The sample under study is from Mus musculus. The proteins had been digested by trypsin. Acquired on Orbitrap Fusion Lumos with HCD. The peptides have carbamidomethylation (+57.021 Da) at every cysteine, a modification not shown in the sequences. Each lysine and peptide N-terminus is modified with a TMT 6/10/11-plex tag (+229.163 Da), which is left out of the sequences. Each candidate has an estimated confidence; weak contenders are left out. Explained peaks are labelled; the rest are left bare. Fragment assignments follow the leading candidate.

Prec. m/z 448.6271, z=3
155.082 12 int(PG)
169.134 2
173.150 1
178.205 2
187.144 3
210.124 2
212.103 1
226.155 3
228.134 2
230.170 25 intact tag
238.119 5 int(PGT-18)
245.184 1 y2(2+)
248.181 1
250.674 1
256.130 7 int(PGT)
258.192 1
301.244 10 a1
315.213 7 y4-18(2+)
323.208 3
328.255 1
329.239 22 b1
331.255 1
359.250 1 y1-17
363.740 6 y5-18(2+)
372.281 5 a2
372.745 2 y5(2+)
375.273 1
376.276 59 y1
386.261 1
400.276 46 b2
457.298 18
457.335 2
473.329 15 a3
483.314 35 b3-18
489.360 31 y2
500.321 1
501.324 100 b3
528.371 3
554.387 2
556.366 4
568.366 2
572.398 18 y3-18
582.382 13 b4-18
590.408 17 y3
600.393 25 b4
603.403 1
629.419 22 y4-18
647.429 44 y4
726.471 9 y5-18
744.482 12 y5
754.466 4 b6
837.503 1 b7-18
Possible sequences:
* VATVPGTLK: 0.99
Monoisotopic mass: 1342.8590 Da
Mass error: +0.4 ppm
Intensity explained: 90%
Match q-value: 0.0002
Protein: Large ribosomal subunit protein uL30 (Rpl7, P14148)
Protein positions: 11-19
Protein's organism: Mus musculus